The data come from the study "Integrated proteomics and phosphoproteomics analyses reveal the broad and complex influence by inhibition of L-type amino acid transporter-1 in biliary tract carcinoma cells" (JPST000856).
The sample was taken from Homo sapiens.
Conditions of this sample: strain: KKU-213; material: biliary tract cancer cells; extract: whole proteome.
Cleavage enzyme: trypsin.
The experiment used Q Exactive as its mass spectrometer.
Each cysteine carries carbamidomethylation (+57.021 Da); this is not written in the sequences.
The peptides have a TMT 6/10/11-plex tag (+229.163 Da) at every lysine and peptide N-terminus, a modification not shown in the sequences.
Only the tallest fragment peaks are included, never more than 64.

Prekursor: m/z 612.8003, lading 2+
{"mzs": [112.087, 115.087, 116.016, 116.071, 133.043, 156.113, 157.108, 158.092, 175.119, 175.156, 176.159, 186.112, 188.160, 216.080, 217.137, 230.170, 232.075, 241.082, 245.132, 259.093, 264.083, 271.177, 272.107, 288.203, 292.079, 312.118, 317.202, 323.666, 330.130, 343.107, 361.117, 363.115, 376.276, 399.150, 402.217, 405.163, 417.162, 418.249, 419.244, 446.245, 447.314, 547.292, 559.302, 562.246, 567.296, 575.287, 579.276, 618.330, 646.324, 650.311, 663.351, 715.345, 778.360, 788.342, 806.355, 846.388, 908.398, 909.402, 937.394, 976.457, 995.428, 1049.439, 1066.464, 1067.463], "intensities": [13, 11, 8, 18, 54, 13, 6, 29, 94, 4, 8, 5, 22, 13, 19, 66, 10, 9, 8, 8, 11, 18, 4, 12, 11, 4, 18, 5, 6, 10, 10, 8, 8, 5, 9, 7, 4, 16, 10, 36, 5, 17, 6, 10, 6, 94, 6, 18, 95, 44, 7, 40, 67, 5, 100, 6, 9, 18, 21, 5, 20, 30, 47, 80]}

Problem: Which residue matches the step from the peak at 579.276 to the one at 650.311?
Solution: The spacing of 71.035 matches alanine (A), whose residue mass is 71.037.

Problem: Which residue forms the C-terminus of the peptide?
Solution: It is arginine (R).

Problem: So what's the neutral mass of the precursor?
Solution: Computed: 1223.586 Da. Method: (m/z − 1.00728) × 2.

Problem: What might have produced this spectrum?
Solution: SEEACMLR, 99%

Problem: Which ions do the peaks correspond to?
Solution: 806.36: b5+ | 646.32: b4+ | 575.29: b3+ | 175.12: y1+ | 778.36: a5+ | 230.17: tag ion | 133.04: imm. C(cam) | 650.31: y5+ | 446.25: b2+ | 158.09: y1-NH3+ | 937.39: b6+ | 217.14: internal-ML-CO | 618.33: a4+ | 317.20: b1+ | 909.40: a6+ | 271.18: y2-NH3+ | 547.29: a3+ | 418.25: a2+ | 112.09: imm. R-NH3 | 288.20: y2+ | 264.08: internal-CM-CO | 292.08: internal-CM | 419.24: y3+ | 343.11: internal-EAC-H2O | 232.08: internal-AC | 361.12: internal-EAC | 562.25: y4-NH3+ | 241.08: internal-EE-H2O | 908.40: y7+ | 402.22: y3-NH3+ | 245.13: internal-ML | 363.12: internal-ACM | 259.09: internal-EE | 405.16: internal-CML | 579.28: y4+ | 330.13: internal-EEA | 157.11: y1-H2O+ | 788.34: b5-H2O+ | 312.12: internal-EEA-H2O

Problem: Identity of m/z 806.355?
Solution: That peak, m/z 806.355, is b5+: the first 5 residues (SEEAC), charge 1+.